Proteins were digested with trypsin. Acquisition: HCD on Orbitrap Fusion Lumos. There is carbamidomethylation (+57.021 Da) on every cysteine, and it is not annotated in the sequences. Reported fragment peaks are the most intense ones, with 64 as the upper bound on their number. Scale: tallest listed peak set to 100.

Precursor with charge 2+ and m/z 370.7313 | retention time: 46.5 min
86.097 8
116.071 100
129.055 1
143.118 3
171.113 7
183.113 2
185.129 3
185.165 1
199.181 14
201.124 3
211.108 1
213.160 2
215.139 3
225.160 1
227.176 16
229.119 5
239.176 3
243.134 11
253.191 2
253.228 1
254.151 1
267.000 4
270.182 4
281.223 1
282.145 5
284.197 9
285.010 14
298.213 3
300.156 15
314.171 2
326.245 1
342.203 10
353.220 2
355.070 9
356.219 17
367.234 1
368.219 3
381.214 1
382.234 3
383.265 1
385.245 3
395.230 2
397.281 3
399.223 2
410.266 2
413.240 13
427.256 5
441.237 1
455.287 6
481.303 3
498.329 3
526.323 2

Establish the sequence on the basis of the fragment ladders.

In neutral form, the 2+ precursor at m/z 370.7313 has a mass of 739.448 Da.

From a start of water plus a proton (19.018), the y ions read from the C-terminal end:
y1 116.071: +97.053 = P
y2 215.139: +99.068 = V
y4 385.245: +170.106 = a gap, perhaps A + V, or G + L/I
Delta mass, final y ion to intact peptide (MH+): 355.21 = residues not identified by this step

The b ions, taken from the N-terminus, build up from a proton (1.007):
b2 227.176: +226.169 = possibly L/I + L/I
b3 356.219: +129.043 = E
b4 455.287: +99.068 = V
b5 526.323: +71.036 = A
(MH+ - H2O) less the final b ion: 196.12 = a gap, perhaps P + V

What the steps support is [226.169 Da]EVAVP; they leave the rest open.

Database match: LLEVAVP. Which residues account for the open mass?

Gap 226.169 -> LL (226.168)
Calculated mass 739.448 Da; observed 739.448 Da.

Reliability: 0.90
Ion assignments: 86.10 [imm L/I], 116.07 [y1], 143.12 [internal VA-28], 171.11 [internal VA], 199.18 [a2], 201.12 [internal EV-28], 211.11 [internal EV-18], 215.14 [y2], 227.18 [b2], 229.12 [internal EV], 243.13 [internal LE], 270.18 [internal VAV], 282.15 [internal EVA-18], 300.16 [internal EVA], 342.20 [internal LEV], 356.22 [b3], 367.23 [y4-18], 385.25 [y4], 399.22 [internal EVAV], 413.24 [internal LEVA], 455.29 [b4], 498.33 [a5], 526.32 [b5]